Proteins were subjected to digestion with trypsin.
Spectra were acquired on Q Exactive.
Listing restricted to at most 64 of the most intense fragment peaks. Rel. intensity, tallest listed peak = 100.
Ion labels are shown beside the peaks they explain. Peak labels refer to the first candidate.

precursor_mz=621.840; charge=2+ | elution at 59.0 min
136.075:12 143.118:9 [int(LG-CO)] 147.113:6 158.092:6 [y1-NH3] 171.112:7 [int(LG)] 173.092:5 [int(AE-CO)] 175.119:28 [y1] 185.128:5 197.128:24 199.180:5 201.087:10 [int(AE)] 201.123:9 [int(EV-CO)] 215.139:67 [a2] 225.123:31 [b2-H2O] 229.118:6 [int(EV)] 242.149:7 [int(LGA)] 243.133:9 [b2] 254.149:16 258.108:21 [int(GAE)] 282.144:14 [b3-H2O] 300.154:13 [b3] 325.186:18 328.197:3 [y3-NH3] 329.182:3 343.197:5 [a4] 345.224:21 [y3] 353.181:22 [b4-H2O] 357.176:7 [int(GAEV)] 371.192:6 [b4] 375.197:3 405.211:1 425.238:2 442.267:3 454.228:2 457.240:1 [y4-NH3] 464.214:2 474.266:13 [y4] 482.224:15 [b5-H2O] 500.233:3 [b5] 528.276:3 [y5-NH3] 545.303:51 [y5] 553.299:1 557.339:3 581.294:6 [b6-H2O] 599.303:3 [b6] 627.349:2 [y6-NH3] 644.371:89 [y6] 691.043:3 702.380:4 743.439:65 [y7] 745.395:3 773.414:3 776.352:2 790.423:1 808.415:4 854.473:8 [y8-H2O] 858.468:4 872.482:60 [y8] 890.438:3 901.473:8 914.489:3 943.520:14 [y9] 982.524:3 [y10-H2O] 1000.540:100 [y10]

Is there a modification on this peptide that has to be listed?
No modifications to list.

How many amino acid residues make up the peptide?
Peptide length = 12 residues.

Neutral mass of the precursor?
1241.665 Da. Working: subtract the proton mass 1.00728 from the m/z, then multiply by 2.

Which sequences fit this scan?
ELGAEVVAEGLR 99%

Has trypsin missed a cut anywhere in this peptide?
No site was missed.

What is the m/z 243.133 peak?
m/z 243.133 corresponds to b2, i.e. the first 2 residues (EL), charge 1+.

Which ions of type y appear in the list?
y1, y3, y4, y5, y6, y7, y8, y9 and y10.

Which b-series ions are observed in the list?
b2, b3, b4, b5 and b6.